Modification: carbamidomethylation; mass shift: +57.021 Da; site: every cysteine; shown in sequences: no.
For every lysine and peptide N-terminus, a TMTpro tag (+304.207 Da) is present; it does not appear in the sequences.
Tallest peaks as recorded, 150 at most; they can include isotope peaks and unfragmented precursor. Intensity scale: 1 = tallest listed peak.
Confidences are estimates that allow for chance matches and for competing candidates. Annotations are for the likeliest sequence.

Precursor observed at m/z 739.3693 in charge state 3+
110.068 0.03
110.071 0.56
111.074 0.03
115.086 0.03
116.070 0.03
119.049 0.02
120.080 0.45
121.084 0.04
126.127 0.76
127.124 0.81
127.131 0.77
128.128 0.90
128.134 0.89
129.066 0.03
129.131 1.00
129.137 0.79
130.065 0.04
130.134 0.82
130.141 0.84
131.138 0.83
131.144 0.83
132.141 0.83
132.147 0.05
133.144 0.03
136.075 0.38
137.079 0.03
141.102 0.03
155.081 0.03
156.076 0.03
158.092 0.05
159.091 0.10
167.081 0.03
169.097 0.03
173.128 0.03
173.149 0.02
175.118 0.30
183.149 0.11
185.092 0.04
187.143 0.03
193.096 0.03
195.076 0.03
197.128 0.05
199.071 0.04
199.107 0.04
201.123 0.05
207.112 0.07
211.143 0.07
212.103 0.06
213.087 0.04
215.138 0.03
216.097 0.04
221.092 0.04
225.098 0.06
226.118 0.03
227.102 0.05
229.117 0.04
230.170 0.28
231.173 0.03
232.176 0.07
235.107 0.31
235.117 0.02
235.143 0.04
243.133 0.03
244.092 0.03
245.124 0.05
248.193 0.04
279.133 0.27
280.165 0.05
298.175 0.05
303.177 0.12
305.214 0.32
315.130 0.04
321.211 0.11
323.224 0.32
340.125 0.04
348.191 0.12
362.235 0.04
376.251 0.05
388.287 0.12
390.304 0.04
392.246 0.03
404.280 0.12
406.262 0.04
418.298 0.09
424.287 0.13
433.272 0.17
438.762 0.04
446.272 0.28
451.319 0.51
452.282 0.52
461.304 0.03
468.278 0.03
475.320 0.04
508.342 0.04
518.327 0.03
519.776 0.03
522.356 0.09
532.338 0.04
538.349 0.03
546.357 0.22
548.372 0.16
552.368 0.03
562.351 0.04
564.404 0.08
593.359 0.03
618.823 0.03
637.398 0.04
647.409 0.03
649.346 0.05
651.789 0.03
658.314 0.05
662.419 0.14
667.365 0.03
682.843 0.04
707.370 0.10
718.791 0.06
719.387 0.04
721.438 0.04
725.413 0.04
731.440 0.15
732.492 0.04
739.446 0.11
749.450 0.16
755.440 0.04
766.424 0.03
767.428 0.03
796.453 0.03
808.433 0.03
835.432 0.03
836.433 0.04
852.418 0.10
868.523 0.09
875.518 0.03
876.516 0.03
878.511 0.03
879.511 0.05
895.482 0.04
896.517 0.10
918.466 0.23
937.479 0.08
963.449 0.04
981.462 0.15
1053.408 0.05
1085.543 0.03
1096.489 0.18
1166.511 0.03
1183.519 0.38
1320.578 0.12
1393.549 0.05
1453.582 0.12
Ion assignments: 175.118 -> y1 +R | 446.272 -> y4 +ALS | 852.418 -> y7 +YQD | 981.462 -> y8 +E | 1096.489 -> y9 +D | 1183.519 -> y10 +S | 1320.578 -> y11 +H | 452.282 -> b1 +F | 662.419 -> b3 +PL | 749.450 -> b4 +S | 896.517 -> b5 +F | 682.843 -> b9^2+ | 158.092 -> y1-NH3 | 245.124 -> y2-NH3 | 963.449 -> y8-H2O | 651.789 -> y11-H2O^2+ | 731.440 -> b4-H2O | 878.511 -> b5-H2O | 424.287 -> a1 | 868.523 -> a5 | 280.165 -> int. PLS-H2O | 298.175 -> int. PLS | 315.130 -> int. QDA | 340.125 -> int. HSD | 348.191 -> int. LSF | 110.071 -> imm(H) | 120.080 -> imm(F) | 136.075 -> imm(Y) | 305.214 -> cleaved tag | 126.127 -> reporter ion | 127.124 -> reporter ion | 127.131 -> reporter ion | 128.128 -> reporter ion | 128.134 -> reporter ion | 129.131 -> reporter ion | 129.137 -> reporter ion | 130.134 -> reporter ion | 130.141 -> reporter ion | 131.138 -> reporter ion | 131.144 -> reporter ion | 132.141 -> reporter ion | 132.147 -> reporter ion | 133.144 -> reporter ion | 111.074 -> imm(H) 13C | 121.084 -> imm(F) 13C | 137.079 -> imm(Y) 13C
Shortlist: {"FPLSFHSDEYQDALSR": "99%"}
Calculated monoisotopic mass: 2215.0870 Da
Precursor error: -0.4 ppm
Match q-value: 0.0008
Source protein: N-acetylgalactosamine-6-sulfatase (Galns, Q571E4)
Protein positions: 450-465
Organism: Mus musculus
Precursor neutral mass: 2215.086 Da

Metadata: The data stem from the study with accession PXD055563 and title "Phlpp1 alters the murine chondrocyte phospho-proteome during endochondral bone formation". In terms of species, the sample is from Mus musculus. Sample conditions: material: chondrocytes; extract: total protein (unenriched); fraction: 09. Digestion: trypsin. Spectrometer: Orbitrap Fusion Lumos.